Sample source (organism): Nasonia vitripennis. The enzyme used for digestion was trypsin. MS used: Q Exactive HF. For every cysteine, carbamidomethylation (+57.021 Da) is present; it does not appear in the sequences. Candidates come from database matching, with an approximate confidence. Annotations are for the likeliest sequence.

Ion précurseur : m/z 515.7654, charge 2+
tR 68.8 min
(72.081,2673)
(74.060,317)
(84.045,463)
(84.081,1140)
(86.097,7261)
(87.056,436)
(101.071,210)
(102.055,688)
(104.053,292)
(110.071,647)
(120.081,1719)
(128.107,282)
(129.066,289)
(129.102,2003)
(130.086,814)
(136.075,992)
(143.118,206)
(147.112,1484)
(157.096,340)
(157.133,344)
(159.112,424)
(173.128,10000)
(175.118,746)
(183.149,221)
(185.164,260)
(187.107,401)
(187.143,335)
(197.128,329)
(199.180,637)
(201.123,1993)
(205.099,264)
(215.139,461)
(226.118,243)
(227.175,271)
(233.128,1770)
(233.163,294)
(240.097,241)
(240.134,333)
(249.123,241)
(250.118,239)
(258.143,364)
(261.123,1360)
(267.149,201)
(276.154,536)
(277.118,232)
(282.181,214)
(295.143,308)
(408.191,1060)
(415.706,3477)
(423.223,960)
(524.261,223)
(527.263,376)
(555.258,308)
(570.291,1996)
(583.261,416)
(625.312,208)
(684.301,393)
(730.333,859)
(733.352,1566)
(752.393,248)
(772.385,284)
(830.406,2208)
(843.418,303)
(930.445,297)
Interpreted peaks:
* 147.112 = y1 +K
* 276.154 = y2 +E
* 423.223 = y3 +F
* 570.291 = y4 +F
* 733.352 = y5 +Y
* 830.406 = y6 +P
* 415.706 = y6^2+
* 201.123 = b2 +SI
* 129.102 = y1-18
* 130.086 = y1-17
* 258.143 = y2-18
* 173.128 = a2
* 233.128 = internal PY-28
* 249.123 = internal FE-28
* 261.123 = internal PY
* 267.149 = internal FF-28
* 277.118 = internal FE
* 295.143 = internal FF
* 408.191 = internal PYF
* 555.258 = internal PYFF
* 684.301 = internal PYFFE
* 84.045 = imm(E-18)
* 84.081 = imm(K-17)
* 86.097 = imm(L/I)
* 102.055 = imm(E)
* 120.081 = imm(F)
* 136.075 = imm(Y)
Putative peptide: SIPYFFEK
Certainty: very strong, 99%
PTMs: none; Molecular formula: C52H71N9O13; Monoisotopic mass: 1029.5171 Da; Error: -0.9 ppm; Share of listed intensity explained: 75%; Bond coverage: 6 of 7; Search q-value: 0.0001; Protein match: Elongation factor 1-gamma (103316711, A0A7M7H607); Protein positions: 295-302; Order not shown by the fragments: S1-I2